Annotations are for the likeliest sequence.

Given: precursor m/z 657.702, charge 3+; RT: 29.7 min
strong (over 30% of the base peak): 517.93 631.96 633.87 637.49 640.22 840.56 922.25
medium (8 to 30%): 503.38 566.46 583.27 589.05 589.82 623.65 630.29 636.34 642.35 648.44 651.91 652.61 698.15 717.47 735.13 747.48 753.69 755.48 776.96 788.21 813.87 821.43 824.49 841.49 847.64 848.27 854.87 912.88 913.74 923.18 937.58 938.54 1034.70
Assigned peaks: 503.38 (y5), 517.93 (y10^2 or b8^2), 583.27 (y11^2), 633.87 (y12^2), 640.22 (y6), 651.91 (p-H2O^3), 735.13 (b12^2), 753.69 (y7), 824.49 (y8), 840.56 (y15^2), 922.25 (y16^2), 937.58 (b7 or y9), 1034.70 (y10 or b8)
Match: KYQWVTMPLALHGTVVK (confidence 0.99)
Modified residues: none
Formula: C93H147N23O22S
Calculated monoisotopic mass: 1970.0812 Da
Explained intensity: 46%
Cleavages seen: 8 of 16
Precursor neutral mass: 1970.084 Da
Stretches of unproven order: Q3-V5, M7-L9, G13-K17

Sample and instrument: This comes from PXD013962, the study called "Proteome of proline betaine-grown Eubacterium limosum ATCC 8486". The sample was prepared from Eubacterium limosum. Sample conditions: strain: ATCC 8486; material: cells; medium: defined medium with 50 mM proline betaine; treatment: growth substrate proline betaine. The protease used was trypsin. Acquisition instrument: Orbitrap Fusion. Low-resolution MS/MS; allow 0.5 m/z on fragment masses.